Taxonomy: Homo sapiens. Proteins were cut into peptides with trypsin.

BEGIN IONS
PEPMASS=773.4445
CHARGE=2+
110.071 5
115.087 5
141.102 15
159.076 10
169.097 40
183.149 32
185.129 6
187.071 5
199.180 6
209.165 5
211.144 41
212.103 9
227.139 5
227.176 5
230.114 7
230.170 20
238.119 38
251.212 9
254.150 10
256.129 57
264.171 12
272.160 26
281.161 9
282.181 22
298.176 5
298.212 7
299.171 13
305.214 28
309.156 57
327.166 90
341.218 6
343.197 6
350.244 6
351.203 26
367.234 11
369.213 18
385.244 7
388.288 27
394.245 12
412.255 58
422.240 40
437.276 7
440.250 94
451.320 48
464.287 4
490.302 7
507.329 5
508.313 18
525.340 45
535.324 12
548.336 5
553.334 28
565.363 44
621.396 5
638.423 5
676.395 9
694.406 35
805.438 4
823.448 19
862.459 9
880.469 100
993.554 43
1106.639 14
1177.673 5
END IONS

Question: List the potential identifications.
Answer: {"LPASALLGEENK[TMTpro]": "99%"}

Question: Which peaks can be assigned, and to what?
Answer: y1 at 451.32 | y2 at 565.36 | y3 at 694.41 | y4 at 823.45 | y5 at 880.47 | y6 at 993.55 | y7 at 1106.64 | y8 at 1177.67 | b2 at 211.14 | b3 at 282.18 | b4 at 369.21 | b5 at 440.25 | b6 at 553.33 | y2-NH3 at 548.34 | y3-H2O at 676.40 | y4-H2O at 805.44 | y5-H2O at 862.46 | b3-H2O at 264.17 | b4-H2O at 351.20 | b5-H2O at 422.24 | b6-H2O at 535.32 | a2 at 183.15 | a4 at 341.22 | a5 at 412.26 | a6 at 525.34 | internal-PA-CO at 141.10 | internal-AS at 159.08 | internal-PA at 169.10 | internal-AL at 185.13 | internal-GE at 187.07 | internal-LL-CO at 199.18 | internal-ASA-H2O at 212.10 | internal-LL at 227.18 | internal-ASA at 230.11 | internal-PAS-H2O at 238.12 | internal-SAL-H2O at 254.15 | internal-PAS at 256.13 | internal-SAL at 272.16 | internal-ALL at 298.21 | internal-PASA at 327.17 | internal-ASAL at 343.20 | internal-SALL at 385.24 | cleaved tag at 305.21

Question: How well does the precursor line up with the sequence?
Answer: That is an error of +0.6 ppm, since the calculated m/z is 773.4440.

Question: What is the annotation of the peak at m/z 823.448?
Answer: mz=823.448; ion=y4; description=the last 4 residues (EENK), charge 1+